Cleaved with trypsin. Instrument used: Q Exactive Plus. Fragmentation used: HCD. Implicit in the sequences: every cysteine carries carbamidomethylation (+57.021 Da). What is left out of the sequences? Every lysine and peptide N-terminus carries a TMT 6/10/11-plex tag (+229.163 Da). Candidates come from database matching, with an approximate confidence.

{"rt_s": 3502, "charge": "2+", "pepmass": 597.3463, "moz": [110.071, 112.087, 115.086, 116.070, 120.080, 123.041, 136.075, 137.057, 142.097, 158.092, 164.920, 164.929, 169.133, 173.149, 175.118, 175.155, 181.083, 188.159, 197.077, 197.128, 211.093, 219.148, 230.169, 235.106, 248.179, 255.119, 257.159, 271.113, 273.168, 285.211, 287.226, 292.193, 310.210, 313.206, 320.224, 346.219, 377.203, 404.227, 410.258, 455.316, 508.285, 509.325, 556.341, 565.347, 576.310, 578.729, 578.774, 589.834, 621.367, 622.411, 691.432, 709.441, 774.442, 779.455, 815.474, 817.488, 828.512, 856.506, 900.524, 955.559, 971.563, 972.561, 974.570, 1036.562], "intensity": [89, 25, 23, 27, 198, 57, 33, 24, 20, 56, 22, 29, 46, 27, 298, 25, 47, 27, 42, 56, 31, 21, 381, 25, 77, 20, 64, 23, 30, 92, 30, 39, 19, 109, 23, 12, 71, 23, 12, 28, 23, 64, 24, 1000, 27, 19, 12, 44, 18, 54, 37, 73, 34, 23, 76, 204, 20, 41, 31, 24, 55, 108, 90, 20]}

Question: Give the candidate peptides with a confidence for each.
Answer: M(+15.99)PVISFVR, probability 0.99

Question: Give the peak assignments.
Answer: y1 +R at 175.118, y4 +SFV at 508.285, y5 +I at 621.367, y7 +PV at 817.488, b1 +M(+15.99) at 377.203, y1-NH3 at 158.092, y2-NH3 at 257.159, y3-NH3 at 404.227, b2-CH4SO at 410.258, b3-CH4SO at 509.325, b4-CH4SO at 622.411, b5-CH4SO at 709.441, b6-CH4SO at 856.506, precursor-CH4SO^2 at 565.347, internal PVI at 310.210, imm R-NH3 at 112.087, imm F at 120.080, intact tag at 230.169